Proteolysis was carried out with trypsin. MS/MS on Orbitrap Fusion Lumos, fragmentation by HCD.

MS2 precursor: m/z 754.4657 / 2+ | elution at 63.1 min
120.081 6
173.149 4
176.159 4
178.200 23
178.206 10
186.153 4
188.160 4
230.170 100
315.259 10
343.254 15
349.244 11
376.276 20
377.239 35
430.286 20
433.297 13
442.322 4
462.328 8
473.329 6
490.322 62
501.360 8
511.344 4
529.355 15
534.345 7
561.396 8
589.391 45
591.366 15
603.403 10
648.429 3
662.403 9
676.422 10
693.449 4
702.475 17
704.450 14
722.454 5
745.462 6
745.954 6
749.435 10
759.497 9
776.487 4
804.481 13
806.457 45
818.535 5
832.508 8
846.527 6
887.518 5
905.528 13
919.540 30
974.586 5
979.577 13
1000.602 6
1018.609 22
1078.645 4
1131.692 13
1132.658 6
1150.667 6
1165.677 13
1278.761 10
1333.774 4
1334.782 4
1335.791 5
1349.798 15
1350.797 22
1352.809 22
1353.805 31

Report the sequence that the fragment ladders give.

The precursor appears at m/z 754.4657 with charge 2+; its neutral mass is 1506.917 Da.

Stepping through the y ions from the C-terminus, beginning from water plus a proton (19.018):
y1 376.276: +357.258 = K(+229.16)
y2 433.297: +57.021 = G
y3 534.345: +101.048 = T
y4 591.366: +57.021 = G
y5 662.403: +71.037 = A
y6 749.435: +87.032 = S
y7 806.457: +57.022 = G
y8 919.540: +113.083 = L/I
y9 1018.609: +99.069 = V
y10 1131.692: +113.083 = L/I
From the last y ion to the whole peptide (MH+): 376.23 = F with the terminal +229.16

Beginning at a proton (1.007), read the b ions from the N-terminus:
b1 377.239: +376.232 = F with the terminal +229.16
b2 490.322: +113.083 = L/I
b3 589.391: +99.069 = V
b4 702.475: +113.084 = L/I
b5 759.497: +57.022 = G
b6 846.527: +87.030 = S
b ion 974.586: +128.059 = possibly Q, or A + G (order not shown)
b ion 1132.658: +158.072 = possibly A + S, or G + T (order not shown)
Whole peptide (MH+, less water) minus the last b ion: 357.26 = K(+229.16)

The peptide matched here is [TMT6plex]-FLVIGSAGTGK[TMT6plex]; its mass is calculated as 1506.918 Da. The mass differences alone cannot distinguish L from I.

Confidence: very high, 99%
Marked peaks:
* 120.081 = imm. F
* 230.170 = tag ion
* 349.244 = a1
* 376.276 = y1
* 377.239 = b1
* 433.297 = y2
* 462.328 = a2
* 490.322 = b2
* 534.345 = y3
* 561.396 = a3
* 589.391 = b3
* 591.366 = y4
* 662.403 = y5
* 702.475 = b4
* 745.462 = p-H2O++
* 745.954 = p-NH3++
* 749.435 = y6
* 759.497 = b5
* 806.457 = y7
* 818.535 = a6
* 846.527 = b6
* 919.540 = y8
* 974.586 = b8
* 1000.602 = y9-H2O
* 1018.609 = y9
* 1131.692 = y10
* 1132.658 = b10
Likely co-fragmented peptide: [TMT6plex]-LSVFQTINK[TMT6plex], charge 2, m/z 754.47; its peaks: b2 430.286, b3 529.355, y3 603.403, b4 676.422, y4 704.450, b5 804.481, y5 832.508, b6 905.528, y6 979.577, y7 1078.645, y8 1165.677